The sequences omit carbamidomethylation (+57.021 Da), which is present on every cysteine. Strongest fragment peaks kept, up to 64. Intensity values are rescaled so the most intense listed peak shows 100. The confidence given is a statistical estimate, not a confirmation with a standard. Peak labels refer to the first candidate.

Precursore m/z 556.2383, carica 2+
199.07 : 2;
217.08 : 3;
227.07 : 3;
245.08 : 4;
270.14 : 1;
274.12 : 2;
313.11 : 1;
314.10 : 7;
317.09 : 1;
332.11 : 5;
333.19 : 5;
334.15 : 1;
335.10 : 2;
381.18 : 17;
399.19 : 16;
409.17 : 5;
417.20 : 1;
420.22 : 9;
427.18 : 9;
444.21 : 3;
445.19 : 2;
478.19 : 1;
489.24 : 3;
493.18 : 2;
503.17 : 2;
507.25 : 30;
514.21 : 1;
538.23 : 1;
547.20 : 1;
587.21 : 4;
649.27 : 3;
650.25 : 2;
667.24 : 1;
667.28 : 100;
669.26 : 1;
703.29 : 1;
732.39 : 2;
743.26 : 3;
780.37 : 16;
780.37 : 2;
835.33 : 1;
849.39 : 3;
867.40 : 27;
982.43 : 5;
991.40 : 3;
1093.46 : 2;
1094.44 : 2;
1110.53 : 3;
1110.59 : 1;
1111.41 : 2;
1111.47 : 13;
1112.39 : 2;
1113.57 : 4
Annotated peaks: 333.19 y2 +WK | 420.22 y3 +S | 507.25 y4 +S | 667.28 y5 +C | 334.15 y5²⁺ | 780.37 y6 +I | 867.40 y7 +S | 982.43 y8 +D | 245.08 b2 +ED | 332.11 b3 +S | 445.19 b4 +I | 489.24 y4-H2O | 649.27 y5-H2O | 650.25 y5-NH3 | 849.39 y7-H2O | 227.07 b2-H2O | 314.10 b3-H2O | 427.18 b4-H2O | 587.21 b5-H2O | 217.08 a2 | 417.20 a4 | 1111.47 parent | 274.12 int. SW | 317.09 int. CSS-H2O | 335.10 int. CSS
Best match: EDSICSSWK (99%)
Mods: only the fixed ones
Elemental formula: C46H70N12O18S
Precursor error: -2.8 ppm
Intensity explained: 75%
Backbone bonds with an ion: 7 of 8
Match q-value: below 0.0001
From protein: ATP-grasp domain-containing protein (Amuc_0730, B2UQ32)
Position in protein: 171-179
Measured neutral mass: 1110.462 Da

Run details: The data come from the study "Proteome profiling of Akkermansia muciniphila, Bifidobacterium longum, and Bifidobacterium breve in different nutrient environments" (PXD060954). Source organism: Akkermansia muciniphila ATCC BAA-835. The enzyme used for digestion was trypsin. Measurements were performed with timsTOF Pro as the instrument.